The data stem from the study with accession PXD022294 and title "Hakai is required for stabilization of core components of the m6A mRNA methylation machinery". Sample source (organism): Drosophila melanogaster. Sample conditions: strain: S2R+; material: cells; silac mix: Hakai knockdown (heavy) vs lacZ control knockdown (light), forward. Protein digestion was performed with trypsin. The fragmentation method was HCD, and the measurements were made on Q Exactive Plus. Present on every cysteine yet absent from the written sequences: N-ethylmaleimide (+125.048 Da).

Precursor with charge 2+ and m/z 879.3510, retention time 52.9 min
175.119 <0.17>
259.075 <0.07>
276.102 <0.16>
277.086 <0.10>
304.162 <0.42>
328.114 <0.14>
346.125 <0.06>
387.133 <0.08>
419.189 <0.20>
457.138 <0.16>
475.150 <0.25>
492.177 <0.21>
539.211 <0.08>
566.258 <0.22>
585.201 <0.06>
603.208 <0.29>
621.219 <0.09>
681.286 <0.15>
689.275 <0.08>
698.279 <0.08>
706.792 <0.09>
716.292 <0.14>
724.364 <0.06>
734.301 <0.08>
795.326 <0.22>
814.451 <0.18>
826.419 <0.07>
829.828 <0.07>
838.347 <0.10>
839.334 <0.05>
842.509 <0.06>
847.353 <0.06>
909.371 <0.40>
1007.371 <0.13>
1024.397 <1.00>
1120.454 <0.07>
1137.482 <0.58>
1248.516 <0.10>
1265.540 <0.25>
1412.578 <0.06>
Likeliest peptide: ESEM(+15.99)QLDNNDFDER
ID confidence: 99%
Modifications: oxidation on M4 | Elemental formula: C69H104N20O32S | Calculated monoisotopic mass: 1756.6846 Da | Explained intensity: 85% | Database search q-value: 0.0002 | Stretches of unproven order: E1-E3
Labelled peaks: 175.12 (y1) | 259.08 (internal EM(+15.99)-H2O) | 276.10 (internal M(+15.99)Q) | 277.09 (internal EM(+15.99)) | 304.16 (y2) | 328.11 (b3-H2O) | 346.13 (b3) | 419.19 (y3) | 475.15 (b4-H2O) | 492.18 (internal SEM(+15.99)Q) | 566.26 (y4) | 603.21 (b5-H2O) | 621.22 (b5) | 681.29 (y5) | 698.28 (y11-NH3++) | 706.79 (y11++) | 716.29 (b6-H2O) | 734.30 (b6) | 795.33 (y6) | 847.35 (prec-CH4SO++) | 909.37 (y7) | 1007.37 (y8-NH3) | 1024.40 (y8) | 1120.45 (y9-NH3) | 1137.48 (y9) | 1248.52 (y10-NH3) | 1265.54 (y10) | 1412.58 (y11)